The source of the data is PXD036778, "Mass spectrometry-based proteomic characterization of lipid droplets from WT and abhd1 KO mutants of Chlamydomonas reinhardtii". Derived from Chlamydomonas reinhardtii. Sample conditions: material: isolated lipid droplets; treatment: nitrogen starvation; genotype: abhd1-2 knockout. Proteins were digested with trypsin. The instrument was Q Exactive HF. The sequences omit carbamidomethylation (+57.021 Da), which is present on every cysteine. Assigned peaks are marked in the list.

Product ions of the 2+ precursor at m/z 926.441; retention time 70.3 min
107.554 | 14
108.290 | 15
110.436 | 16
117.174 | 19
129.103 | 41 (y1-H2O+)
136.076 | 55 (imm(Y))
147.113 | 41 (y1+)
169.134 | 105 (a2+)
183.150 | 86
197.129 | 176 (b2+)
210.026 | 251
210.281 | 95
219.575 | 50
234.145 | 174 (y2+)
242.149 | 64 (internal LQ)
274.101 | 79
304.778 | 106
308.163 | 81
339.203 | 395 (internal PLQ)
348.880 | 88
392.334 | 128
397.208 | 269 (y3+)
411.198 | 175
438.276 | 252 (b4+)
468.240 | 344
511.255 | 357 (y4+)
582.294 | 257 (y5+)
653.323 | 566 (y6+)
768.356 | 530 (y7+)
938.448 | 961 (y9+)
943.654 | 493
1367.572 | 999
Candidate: VPLQEEM(ox)AGLDAANYSK
Match confidence: secure
PTMs: oxidation on M7 | Cleavages seen: 10 of 16 | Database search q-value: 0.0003 | Observed mass: 1850.867 Da